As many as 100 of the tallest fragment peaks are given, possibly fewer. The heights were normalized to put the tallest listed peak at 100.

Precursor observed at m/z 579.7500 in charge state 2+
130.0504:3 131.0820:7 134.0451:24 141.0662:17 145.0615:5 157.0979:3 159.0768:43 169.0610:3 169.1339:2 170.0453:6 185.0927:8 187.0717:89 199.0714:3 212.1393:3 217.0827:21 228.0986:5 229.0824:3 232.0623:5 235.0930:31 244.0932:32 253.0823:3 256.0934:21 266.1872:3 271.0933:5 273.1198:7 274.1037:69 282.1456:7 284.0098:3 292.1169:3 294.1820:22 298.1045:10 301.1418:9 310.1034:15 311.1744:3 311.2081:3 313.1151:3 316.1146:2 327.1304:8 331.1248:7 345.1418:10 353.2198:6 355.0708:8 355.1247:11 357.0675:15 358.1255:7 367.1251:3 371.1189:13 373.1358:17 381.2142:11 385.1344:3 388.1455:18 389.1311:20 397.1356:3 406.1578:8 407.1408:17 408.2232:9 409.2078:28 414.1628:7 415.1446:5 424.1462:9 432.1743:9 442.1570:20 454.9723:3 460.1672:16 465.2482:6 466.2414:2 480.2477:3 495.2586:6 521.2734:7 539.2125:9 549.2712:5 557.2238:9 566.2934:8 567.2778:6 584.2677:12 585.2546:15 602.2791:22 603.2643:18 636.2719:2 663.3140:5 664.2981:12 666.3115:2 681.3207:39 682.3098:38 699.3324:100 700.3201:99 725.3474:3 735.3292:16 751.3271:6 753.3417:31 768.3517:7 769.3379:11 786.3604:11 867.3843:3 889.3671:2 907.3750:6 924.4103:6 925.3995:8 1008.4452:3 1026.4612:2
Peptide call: GEGESPPVNGTD (prob. 0.99)
PTMs: none; Monoisotopic mass: 1157.4837 Da; Mass error: +1.5 ppm; Matched intensity: 66%; Bonds covered: 9 of 11; Neutral mass: 1157.485 Da
Peak labels: y1 = 134.0451, internal SP-CO = 157.0979, a2 = 159.0768, b2-H2O = 169.0610, internal SP = 185.0927, b2 = 187.0717, y2-H2O = 217.0827, y2 = 235.0930, b3 = 244.0932, internal NGT = 273.1198, y3-H2O = 274.1037, internal SPP = 282.1456, y3 = 292.1169, internal PPV = 294.1820, internal EGE-H2O = 298.1045, internal PVN = 311.1744, internal EGE = 316.1146, a4 = 345.1418, b4-H2O = 355.1247, b4 = 373.1358, internal SPPV = 381.2142, y4-H2O = 388.1455, y4-NH3 = 389.1311, y4 = 406.1578, internal PPVN = 408.2232, a5 = 432.1743, b5-H2O = 442.1570, b5 = 460.1672, internal PPVNG = 465.2482, b6-H2O = 539.2125, b6 = 557.2238, internal PPVNGT = 566.2934, y6-H2O = 584.2677, y6-NH3 = 585.2546, y6 = 602.2791, y7-H2O = 681.3207, y7-NH3 = 682.3098, y7 = 699.3324, a8 = 725.3474, b8-H2O = 735.3292, b8 = 753.3417, y8-H2O = 768.3517, y8-NH3 = 769.3379, y8 = 786.3604, b9 = 867.3843, b10-NH3 = 907.3750, b10 = 924.4103

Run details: Origin (species): Homo sapiens. Note that fragmentation was by HCD.